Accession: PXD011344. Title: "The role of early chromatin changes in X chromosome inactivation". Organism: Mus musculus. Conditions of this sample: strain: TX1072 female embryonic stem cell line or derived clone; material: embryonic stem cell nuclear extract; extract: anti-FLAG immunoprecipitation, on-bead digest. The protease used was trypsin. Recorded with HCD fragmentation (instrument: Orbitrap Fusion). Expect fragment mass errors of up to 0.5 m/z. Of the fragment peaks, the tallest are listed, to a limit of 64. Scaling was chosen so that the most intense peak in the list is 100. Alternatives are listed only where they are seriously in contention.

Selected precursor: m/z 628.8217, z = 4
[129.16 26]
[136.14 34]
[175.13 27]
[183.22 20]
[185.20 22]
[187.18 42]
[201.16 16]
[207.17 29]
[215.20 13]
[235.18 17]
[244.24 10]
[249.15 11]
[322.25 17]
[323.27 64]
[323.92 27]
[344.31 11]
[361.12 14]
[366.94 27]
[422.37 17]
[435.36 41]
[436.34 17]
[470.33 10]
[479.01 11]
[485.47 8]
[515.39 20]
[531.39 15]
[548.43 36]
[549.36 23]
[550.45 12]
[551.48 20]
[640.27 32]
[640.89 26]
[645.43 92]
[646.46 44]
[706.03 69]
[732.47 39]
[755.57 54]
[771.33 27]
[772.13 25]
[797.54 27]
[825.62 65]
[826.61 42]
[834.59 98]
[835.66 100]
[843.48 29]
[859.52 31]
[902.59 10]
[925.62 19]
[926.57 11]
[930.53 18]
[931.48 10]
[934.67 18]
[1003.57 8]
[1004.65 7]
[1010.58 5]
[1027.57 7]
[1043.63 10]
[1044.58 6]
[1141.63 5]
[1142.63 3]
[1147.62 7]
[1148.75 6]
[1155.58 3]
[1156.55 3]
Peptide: SGPLGHDSREQDMVTGLSPLLFR
Reliability: secure, 99%
PTMs: none; Monoisotopic mass: 2511.2540 Da; Matched intensity: 49%; Bonds covered: 11 of 22; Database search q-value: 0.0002; Protein: non-specific serine/threonine protein kinase (Mast2, B1AST7); Location: 50-72; Protein's organism: Mus musculus; Order not shown by the fragments: S1-D12
Fragment matches: 834.59 b16++, 645.43 y5+, 706.03 b13++, 825.62 b16-H2O++, 323.27 y5++, 755.57 b14++, 646.46 y5+ isotope, 435.36 y3+, 732.47 y6+, 548.43 y4+, 640.27 b12++, 366.94 y6++, 175.13 y1+, 934.67 b18++, 322.25 y2+, 436.34 y3+ isotope, 531.39 y4-NH3+, 902.59 y8+, 1003.57 y9+, 1147.62 b11-NH3+, 1148.75 b11-NH3+ isotope